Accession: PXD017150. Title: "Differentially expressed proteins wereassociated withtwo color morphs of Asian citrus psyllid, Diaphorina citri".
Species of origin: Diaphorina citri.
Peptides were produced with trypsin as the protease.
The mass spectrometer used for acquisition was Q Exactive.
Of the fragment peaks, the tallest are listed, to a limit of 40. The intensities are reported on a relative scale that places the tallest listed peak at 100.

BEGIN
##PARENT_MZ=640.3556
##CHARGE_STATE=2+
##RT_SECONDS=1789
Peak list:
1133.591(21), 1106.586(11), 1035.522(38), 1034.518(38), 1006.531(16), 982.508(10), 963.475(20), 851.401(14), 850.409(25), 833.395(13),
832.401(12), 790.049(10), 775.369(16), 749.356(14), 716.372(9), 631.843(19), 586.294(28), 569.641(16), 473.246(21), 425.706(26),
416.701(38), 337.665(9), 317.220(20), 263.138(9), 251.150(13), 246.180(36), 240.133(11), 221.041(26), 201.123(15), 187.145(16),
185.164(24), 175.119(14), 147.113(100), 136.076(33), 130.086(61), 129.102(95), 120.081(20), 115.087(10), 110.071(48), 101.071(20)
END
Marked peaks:
y1 +K	147.113
y2 +V	246.180
y3 +A	317.220
b6	586.294
b7 +Y	749.356
b8 +T	850.409
b8++	425.706
b9 +L	963.475
b10 +A	1034.518
b11 +V	1133.591
y1-H2O	129.102
y1-NH3	130.086
y11-NH3	1106.586
b8-H2O	832.401
b8-NH3	833.395
b8-H2O++	416.701
b9-H2O++	473.246
a10	1006.531
prec-NH3++	631.843
immonium Y	136.076
b10 isotope	1035.522
Likeliest peptide: RGDSGIYTLAVK
Certainty: very high
Backbone bonds with an ion: 6 of 11 | Observed mass: 1278.697 Da